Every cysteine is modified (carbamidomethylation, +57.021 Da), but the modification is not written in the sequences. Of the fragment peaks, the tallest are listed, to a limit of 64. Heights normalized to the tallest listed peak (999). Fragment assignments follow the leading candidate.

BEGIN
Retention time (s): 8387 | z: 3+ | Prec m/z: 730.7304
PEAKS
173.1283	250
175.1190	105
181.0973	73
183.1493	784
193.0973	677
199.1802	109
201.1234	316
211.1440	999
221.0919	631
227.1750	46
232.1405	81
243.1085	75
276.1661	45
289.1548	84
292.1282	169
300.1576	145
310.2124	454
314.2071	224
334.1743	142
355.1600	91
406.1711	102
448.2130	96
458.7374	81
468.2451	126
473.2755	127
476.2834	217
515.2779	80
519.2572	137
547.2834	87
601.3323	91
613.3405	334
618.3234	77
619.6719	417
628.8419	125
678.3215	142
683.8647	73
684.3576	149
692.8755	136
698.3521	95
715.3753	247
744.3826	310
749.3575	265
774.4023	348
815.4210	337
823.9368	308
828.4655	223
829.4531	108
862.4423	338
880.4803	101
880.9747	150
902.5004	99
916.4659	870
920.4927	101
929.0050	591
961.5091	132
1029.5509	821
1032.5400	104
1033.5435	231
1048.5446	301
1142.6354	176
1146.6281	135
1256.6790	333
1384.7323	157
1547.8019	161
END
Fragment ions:
* 175.12 = y1 +R
* 276.17 = y2 +T
* 476.28 = y4 +SL
* 613.34 = y5 +H
* 744.38 = y6 +M
* 815.42 = y7 +A
* 916.47 = y8 +T
* 458.74 = y8^2
* 1029.55 = y9 +I
* 515.28 = y9^2
* 1142.64 = y10 +I
* 1256.68 = y11 +N
* 628.84 = y11^2
* 1384.73 = y12 +Q
* 692.88 = y12^2
* 1547.80 = y13 +Y
* 774.40 = y13^2
* 823.94 = y14^2 +V
* 880.48 = y15^2 +L
* 929.01 = y16^2 +P
* 619.67 = y16^3
* 221.09 = b2 +GY
* 334.17 = b3 +I
* 1048.54 = b9
* 683.86 = y12-H2O^2
* 684.36 = y12-NH3^2
* 920.49 = y16-NH3^2
* 193.10 = a2
* 173.13 = int(SL-CO)
* 183.15 = int(IP-CO)
* 199.18 = int(II-CO)
* 201.12 = int(SL)
* 211.14 = int(IP)
* 227.18 = int(II)
* 243.11 = int(QN)
* 292.13 = int(YQ)
* 310.21 = int(PLV)
* 406.17 = int(YQN)
* 473.28 = int(PLVY)
* 519.26 = int(YQNI)
* 601.33 = int(PLVYQ)
* 715.38 = int(PLVYQN)
* 880.97 = y15^2 iso1
Best hit: GYIPLVYQNIITAMHSLTR (prob. 99%)
Modified residues: none
Formula: C100H160N26O27S
Monoisotopic mass: 2189.1667 Da
Intensity explained: 80%
Cleavages seen: 16 of 18
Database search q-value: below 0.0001
From protein: Guanine nucleotide-binding protein subunit alpha (NEMVEDRAFT_v1g242737, A7S470)
Residues: 68-86
Taxon: Nematostella vectensis
Precursor neutral mass: 2189.169 Da

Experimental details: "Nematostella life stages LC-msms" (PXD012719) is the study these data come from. The material is from Nematostella vectensis. Enzyme: trypsin. Instrument: Q Exactive, HCD.